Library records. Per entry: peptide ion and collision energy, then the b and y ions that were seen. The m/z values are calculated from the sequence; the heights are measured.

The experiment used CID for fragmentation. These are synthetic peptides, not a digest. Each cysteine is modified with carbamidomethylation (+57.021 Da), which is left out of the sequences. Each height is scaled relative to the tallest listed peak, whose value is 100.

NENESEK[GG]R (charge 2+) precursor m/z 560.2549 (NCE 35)
175.119(9) [y1], 244.093(40) [b2], 317.169(8) [y4++], 358.136(8) [b3], 381.691(2) [y5++], 417.257(49) [y2], 438.712(23) [y6++], 473.199(5) [b7++]
487.178(37) [b4], 503.233(100) [y7++], 546.299(26) [y3], 574.210(4) [b5], 633.331(67) [y4], 703.253(13) [b6], 762.374(38) [y5], 876.417(79) [y6]
945.391(9) [b7], 1005.460(3) [y7]

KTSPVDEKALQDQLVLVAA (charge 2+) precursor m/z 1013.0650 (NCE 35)
513.303(2) [b5], 628.330(9) [b6], 656.841(1) [b12++], 713.456(2) [y7], 757.373(4) [b7], 777.412(4) [b14++], 826.946(29) [b15++], 828.483(2) [y8]
854.978(1) [y16++], 883.488(40) [b16++], 885.468(6) [b8], 933.023(100) [b17++], 956.505(5) [b9], 968.541(66) [b18++], 1069.625(8) [y10], 1140.662(2) [y11]
1197.647(6) [b11], 1268.757(3) [y12], 1312.674(9) [b12], 1397.800(7) [y13], 1440.733(2) [b13], 1553.817(3) [b14], 1652.885(2) [b15]

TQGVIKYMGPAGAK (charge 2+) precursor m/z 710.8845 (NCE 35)
218.150(1) [y2], 230.114(13) [b2], 275.171(7) [y3], 287.135(20) [b3], 346.208(2) [y4], 386.203(23) [b4], 397.697(9) [y8++], 443.261(9) [y5]
461.247(3) [b8++], 489.758(1) [b9++], 499.287(13) [b5], 500.283(39) [y6], 518.286(6) [y10++], 538.284(3) [b10++], 567.821(5) [y11++], 573.802(4) [b11++]
596.331(81) [y12++], 602.313(3) [b12++], 627.382(10) [b6], 631.323(35) [y7], 637.832(3) [b13++], 660.361(9) [y13++], 790.446(14) [b7], 794.387(97) [y8]
921.486(20) [b8], 922.482(95) [y9], 978.508(7) [b9], 1035.566(100) [y10], 1075.560(2) [b10], 1134.634(8) [y11], 1146.598(8) [b11], 1191.655(55) [y12]
1203.619(4) [b12], 1274.656(13) [b13]

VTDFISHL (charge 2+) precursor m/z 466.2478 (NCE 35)
201.123(31) [b2], 269.161(8) [y2], 316.150(9) [b3], 356.193(26) [y3], 366.190(3) [y6++], 400.701(18) [b7++], 416.714(6) [y7++], 576.303(10) [b5]
616.345(20) [y5], 663.335(2) [b6], 731.372(100) [y6], 800.394(13) [b7], 832.420(14) [y7]

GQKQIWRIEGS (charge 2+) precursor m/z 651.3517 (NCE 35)
186.087(1) [b2], 292.114(3) [y3], 314.182(5) [b3], 371.206(3) [b6++], 405.198(5) [y4], 430.735(3) [y7++], 442.241(28) [b4], 449.256(9) [b7++]
494.764(5) [y8++], 505.798(19) [b8++], 555.325(35) [b5], 558.812(100) [y9++], 561.299(72) [y5], 570.320(73) [b9++], 598.830(37) [b10++], 622.841(71) [y10++]
741.404(23) [b6], 747.378(85) [y6], 860.462(65) [y7], 897.505(19) [b7], 988.521(64) [y8], 1010.589(24) [b8], 1116.616(19) [y9], 1139.632(3) [b9]

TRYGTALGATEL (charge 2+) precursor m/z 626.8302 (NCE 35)
258.156(12) [b2], 261.145(13) [y2], 325.666(3) [b6++], 362.192(26) [y3], 382.208(3) [b7++], 410.719(1) [b8++], 421.219(4) [b3], 433.229(9) [y4]
446.238(9) [b9++], 478.241(11) [b4], 490.251(29) [y5], 496.762(26) [b10++], 561.283(80) [b11++], 576.306(8) [y11++], 579.289(20) [b5], 603.335(34) [y6]
650.326(34) [b6], 674.372(10) [y7], 763.410(100) [b7], 775.420(6) [y8], 820.431(18) [b8], 832.441(4) [y9], 891.468(91) [b9], 992.516(64) [b10]
995.504(27) [y10], 1121.559(9) [b11]